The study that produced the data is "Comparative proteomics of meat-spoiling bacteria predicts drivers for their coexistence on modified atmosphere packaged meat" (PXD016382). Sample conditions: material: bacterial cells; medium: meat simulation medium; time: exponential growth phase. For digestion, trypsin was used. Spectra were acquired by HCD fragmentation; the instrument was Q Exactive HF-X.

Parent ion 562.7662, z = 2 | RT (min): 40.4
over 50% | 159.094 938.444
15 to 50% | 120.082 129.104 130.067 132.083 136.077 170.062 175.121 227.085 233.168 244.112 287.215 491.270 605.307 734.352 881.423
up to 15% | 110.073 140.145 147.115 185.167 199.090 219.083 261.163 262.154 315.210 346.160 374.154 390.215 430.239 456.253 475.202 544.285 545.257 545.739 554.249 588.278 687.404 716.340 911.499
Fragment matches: 175.121 is y1 +R, 262.154 is y2 +S, 390.215 is y3 +Q, 605.307 is y5 +NT, 734.352 is y6 +E, 881.423 is y7 +F, 938.444 is y8 +G, 244.112 is b2 +WG, 588.278 is y5-NH3, 716.340 is y6-H2O, 554.249 is p-NH3^2, 120.082 is imm(F), 159.094 is imm(W)
Putative peptide: WGFENTQSR
Assignment confidence: 99%
Next best: none
Mods: none; Molecular formula: C49H69N15O16; Theoretical neutral mass: 1123.5047 Da; Mass error: +11.7 ppm; Order not fixed by the main ion series: N5-T6